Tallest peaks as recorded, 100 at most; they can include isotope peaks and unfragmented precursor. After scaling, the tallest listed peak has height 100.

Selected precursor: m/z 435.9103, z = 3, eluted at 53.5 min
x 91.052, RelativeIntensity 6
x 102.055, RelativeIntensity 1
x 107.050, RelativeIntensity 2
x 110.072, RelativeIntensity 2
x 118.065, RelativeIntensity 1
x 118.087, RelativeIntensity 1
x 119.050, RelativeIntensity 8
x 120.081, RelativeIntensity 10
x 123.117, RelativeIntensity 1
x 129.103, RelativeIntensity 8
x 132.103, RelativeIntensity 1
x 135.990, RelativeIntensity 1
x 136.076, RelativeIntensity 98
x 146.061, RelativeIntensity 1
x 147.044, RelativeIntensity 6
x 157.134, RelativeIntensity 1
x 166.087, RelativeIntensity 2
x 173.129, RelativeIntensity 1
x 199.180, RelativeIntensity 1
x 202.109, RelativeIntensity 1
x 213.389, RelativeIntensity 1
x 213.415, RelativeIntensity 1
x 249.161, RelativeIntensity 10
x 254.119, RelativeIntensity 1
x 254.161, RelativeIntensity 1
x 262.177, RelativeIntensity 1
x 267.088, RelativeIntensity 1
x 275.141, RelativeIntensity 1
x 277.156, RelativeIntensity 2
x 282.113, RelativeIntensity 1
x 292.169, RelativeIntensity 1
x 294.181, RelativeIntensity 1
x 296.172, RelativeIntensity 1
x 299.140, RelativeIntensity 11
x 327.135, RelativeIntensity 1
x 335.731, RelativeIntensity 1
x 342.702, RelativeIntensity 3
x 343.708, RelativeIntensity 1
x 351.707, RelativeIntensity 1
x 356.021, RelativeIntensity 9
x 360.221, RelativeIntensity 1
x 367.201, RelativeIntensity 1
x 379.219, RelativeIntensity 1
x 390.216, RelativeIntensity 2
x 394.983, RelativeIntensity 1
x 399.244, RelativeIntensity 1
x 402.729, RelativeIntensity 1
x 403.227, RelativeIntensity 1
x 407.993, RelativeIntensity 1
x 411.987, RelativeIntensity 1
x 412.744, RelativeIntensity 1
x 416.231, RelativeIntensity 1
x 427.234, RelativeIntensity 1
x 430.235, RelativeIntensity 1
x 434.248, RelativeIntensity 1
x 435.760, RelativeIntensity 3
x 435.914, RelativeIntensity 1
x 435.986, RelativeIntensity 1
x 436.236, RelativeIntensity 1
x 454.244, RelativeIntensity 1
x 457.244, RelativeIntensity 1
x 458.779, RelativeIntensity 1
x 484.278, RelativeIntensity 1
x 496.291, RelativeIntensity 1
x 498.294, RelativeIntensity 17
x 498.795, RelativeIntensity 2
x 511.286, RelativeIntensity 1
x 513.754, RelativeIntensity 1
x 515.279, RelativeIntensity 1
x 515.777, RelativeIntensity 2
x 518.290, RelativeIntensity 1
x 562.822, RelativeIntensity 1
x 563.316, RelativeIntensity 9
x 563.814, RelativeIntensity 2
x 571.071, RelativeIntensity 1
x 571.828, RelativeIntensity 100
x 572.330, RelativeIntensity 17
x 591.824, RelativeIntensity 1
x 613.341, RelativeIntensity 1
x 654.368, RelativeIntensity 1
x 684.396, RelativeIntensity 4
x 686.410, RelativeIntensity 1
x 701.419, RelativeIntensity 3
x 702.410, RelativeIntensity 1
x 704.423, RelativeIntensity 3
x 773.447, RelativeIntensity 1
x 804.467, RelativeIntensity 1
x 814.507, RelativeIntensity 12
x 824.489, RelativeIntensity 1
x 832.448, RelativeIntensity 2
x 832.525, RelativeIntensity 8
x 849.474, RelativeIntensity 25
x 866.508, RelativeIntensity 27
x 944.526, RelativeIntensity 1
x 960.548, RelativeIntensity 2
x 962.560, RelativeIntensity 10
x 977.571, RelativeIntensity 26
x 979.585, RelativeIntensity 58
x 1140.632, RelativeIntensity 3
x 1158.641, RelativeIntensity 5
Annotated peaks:
| m/z | ion |
|---|---|
| 166.087 | y1 |
| 294.181 | y2 |
| 457.244 | y3 |
| 613.341 | y4 |
| 866.508 | y6 |
| 979.585 | y7 |
| 571.828 | y8²⁺ |
| 327.135 | b2 |
| 849.474 | b6 |
| 1140.632 | b8 |
| 277.156 | y2-NH3 |
| 962.560 | y7-NH3 |
| 563.316 | y8-NH3²⁺ |
| 832.448 | b6-NH3 |
| 416.231 | b6-H2O²⁺ |
| 299.140 | a2 |
| 430.235 | precursor-NH3³⁺ |
| 254.161 | internal-PR |
| 701.419 | internal-PRRYK |
| 120.081 | immonium F |
| 136.076 | immonium Y |
| 563.814 | y8-NH3²⁺+i |
| 572.330 | y8²⁺+i |
ID: YYLPRRYKF, 0.99
PTMs: none
Matched intensity: 67%
Protein match: Anoctamin-4 (ANO4, Q32M45)
Protein's organism: Homo sapiens
Measured neutral mass: 1304.709 Da

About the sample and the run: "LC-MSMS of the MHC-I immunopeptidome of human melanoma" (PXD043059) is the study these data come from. The biological material was derived from Homo sapiens. Experimental condition: extract: MHC class I immunoprecipitated peptides. The spectra come from peptides that were not subjected to protease digestion. Instrument used: orbitrap.